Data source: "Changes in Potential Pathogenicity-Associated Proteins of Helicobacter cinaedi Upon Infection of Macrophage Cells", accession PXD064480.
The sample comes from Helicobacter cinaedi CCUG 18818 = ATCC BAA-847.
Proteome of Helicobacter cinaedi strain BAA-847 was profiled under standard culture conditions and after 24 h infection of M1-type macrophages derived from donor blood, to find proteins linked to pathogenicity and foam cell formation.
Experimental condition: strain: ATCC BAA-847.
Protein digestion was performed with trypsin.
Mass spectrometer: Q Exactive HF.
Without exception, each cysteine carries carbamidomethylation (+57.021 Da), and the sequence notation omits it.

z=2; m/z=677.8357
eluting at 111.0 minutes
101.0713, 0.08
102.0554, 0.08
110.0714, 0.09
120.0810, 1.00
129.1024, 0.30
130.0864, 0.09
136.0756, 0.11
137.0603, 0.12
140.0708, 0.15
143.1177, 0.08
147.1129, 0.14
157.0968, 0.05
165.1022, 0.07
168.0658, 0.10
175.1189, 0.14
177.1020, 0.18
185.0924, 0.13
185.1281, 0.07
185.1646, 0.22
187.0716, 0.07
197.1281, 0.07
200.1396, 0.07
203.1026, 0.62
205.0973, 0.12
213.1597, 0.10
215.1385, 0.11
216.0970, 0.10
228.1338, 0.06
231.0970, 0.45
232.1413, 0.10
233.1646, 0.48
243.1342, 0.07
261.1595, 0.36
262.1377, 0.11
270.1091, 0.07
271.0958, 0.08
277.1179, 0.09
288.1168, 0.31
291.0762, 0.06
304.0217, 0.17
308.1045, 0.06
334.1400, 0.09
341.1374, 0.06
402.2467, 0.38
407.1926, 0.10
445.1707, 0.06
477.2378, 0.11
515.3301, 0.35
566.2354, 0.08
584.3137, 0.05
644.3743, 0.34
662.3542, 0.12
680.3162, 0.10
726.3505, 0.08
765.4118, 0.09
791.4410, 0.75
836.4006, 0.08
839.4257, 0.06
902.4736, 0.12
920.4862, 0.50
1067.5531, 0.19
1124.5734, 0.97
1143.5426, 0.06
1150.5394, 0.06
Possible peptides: {"TEGFEFEIGLGR": "99%"}
Molecular formula: C61H91N15O20
Monoisotopic mass: 1353.6565 Da
Mass error: +0.3 ppm
Share of listed intensity explained: 61%
Backbone bonds with an ion: 9 of 11
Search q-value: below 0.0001
From protein: Selenium metabolism protein (yedF, A0AAI8QH14)
Position in protein: 57-68
Fragment assignments:
102.0554,imm. E
120.0810,imm. F
175.1189,y(1)+
177.1020,int. GF-CO
187.0716,int. EG
203.1026,a(2)+
205.0973,int. GF
215.1385,int. EI-CO
228.1338,int. GLG
231.0970,b(2)+
232.1413,y(2)+
243.1342,int. EI
270.1091,b(3)-H2O+
277.1179,int. FE
288.1168,b(3)+
334.1400,int. EGF
402.2467,y(4)+
515.3301,y(5)+
644.3743,y(6)+
791.4410,y(7)+
902.4736,y(8)-H2O+
920.4862,y(8)+
1067.5531,y(9)+
1124.5734,y(10)+